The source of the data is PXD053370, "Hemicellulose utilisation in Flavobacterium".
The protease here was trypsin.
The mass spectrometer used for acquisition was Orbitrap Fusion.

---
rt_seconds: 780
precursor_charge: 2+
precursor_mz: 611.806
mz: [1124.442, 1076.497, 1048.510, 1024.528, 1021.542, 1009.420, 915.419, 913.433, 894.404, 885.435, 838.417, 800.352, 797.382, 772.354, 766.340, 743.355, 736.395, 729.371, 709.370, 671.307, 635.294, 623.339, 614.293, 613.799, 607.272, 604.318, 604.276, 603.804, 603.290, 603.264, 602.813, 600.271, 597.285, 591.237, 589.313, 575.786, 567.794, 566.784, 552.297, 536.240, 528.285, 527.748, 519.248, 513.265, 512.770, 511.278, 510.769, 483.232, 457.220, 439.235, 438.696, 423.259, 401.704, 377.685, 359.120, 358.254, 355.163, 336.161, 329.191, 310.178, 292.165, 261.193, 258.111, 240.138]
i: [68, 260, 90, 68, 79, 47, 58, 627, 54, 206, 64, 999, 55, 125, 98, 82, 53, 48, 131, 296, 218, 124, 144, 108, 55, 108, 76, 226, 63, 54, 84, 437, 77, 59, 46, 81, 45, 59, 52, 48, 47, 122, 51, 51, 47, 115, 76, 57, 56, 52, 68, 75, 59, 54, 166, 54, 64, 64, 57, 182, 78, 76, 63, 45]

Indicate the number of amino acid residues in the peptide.
Length: 10 residues.

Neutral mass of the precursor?
(m/z − 1.00728) × 2 = 1221.597 Da.

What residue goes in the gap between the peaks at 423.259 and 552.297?
Gap of 129.038 observed, consistent with residue mass 129.043 for glutamate (E).

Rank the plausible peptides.
RAEQDAELYK
Probability correct: 0.99
Lower-ranked matches: n/a

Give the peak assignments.
y2-H2O at 292.165 | y2 at 310.178 | a3 at 329.191 | b6 2+ at 336.161 | y3 at 423.259 | b8 2+ at 457.220 | y4 at 552.297 | b5 at 600.271 | p-NH3 2+ at 603.290 | y5 at 623.339 | b6 at 671.307 | a7 at 772.354 | b7 at 800.352 | a8 at 885.435 | b8 at 913.433 | b9 at 1076.497

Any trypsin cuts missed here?
The count is 1, after R1.

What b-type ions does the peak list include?
b5, b6, b7, b8 and b9.

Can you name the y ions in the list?
y2, y3, y4 and y5.

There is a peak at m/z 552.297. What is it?
The signal at m/z 552.297 corresponds to y4, namely the last 4 residues (ELYK), charge 1+.